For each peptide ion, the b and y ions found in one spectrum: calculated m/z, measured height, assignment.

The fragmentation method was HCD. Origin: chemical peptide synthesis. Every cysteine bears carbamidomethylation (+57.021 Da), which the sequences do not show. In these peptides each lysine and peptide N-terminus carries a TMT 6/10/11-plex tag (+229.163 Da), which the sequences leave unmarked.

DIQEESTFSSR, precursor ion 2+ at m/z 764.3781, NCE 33
175.119/0.65 y1+
345.197/1.00 b1+
458.281/0.21 b2+
496.251/0.09 y4+
586.340/0.30 b3+
684.331/0.28 y6+
715.382/0.33 b4+
813.374/0.23 y7+
844.425/0.28 b5+
931.457/0.10 b6+
942.416/0.13 y8+
1032.505/0.26 b7+
1070.475/0.25 y9+
1183.559/0.30 y10+

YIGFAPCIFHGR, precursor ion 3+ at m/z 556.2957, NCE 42
175.119/0.13 y1+
185.103/0.06 y3++
232.140/0.14 y2+
258.638/0.02 y4++
369.199/0.19 y3+
393.234/0.38 b1+
395.195/0.03 y6++
443.721/0.08 y7++
506.318/0.22 b2+
516.268/0.39 y4+
563.339/1.00 b3+
629.352/0.27 y5+
710.407/0.57 b4+
781.445/0.24 b5+
789.382/0.28 y6+
886.435/0.25 y7+
957.472/0.01 y8+
1038.528/0.01 b7+

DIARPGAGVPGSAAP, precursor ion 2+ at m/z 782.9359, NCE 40
116.071/0.67 y1+
187.108/0.32 y2+
258.145/0.02 y3+
345.197/0.28 b1+
402.198/0.03 y5+
455.769/0.04 b7++
458.281/0.11 b2+
484.280/0.15 b8++
499.251/0.09 y6+
529.318/0.09 b3+
533.814/0.17 b9++
582.340/0.07 b10++
610.851/0.22 b11++
654.367/1.00 b12++
685.419/0.12 b4+
689.886/0.67 b13++
725.404/0.22 b14++
967.552/0.13 b8+
1066.621/0.21 b9+
1107.591/0.04 y13+
1220.695/0.16 b11+
1307.727/0.06 b12+
1378.764/0.04 b13+

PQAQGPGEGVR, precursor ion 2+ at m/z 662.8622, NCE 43
175.119/1.00 y1+
274.187/0.08 y2+
331.209/0.90 y3+
455.282/0.64 b2+
526.319/0.44 b3+
614.326/0.20 y6+
654.377/0.80 b4+
671.347/0.38 y7+
711.399/0.66 b5+
799.406/0.17 y8+
865.473/0.16 b7+
870.443/0.35 y9+
994.516/0.25 b8+
998.501/0.14 y10+
1051.537/0.24 b9+

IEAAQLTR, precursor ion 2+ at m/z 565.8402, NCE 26
175.119/1.00 y1+
276.167/0.08 y2+
343.254/0.60 b1+
389.251/0.06 y3+
472.297/0.53 b2+
517.309/0.05 y4+
543.334/0.30 b3+
588.346/0.15 y5+
614.371/0.27 b4+
659.383/0.54 y6+
742.430/0.63 b5+
788.426/0.71 y7+
855.514/0.45 b6+
956.561/0.46 b7+

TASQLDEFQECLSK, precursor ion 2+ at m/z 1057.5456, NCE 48
331.218/1.00 b1+
376.276/0.43 y1+
402.255/0.86 b2+
463.308/0.39 y2+
489.287/0.68 b3+
576.392/0.10 y3+
617.346/0.63 b4+
730.430/0.13 b5+
736.422/0.11 y4+
845.457/0.71 b6+
865.465/0.05 y5+
974.499/0.28 b7+
1121.568/0.07 b8+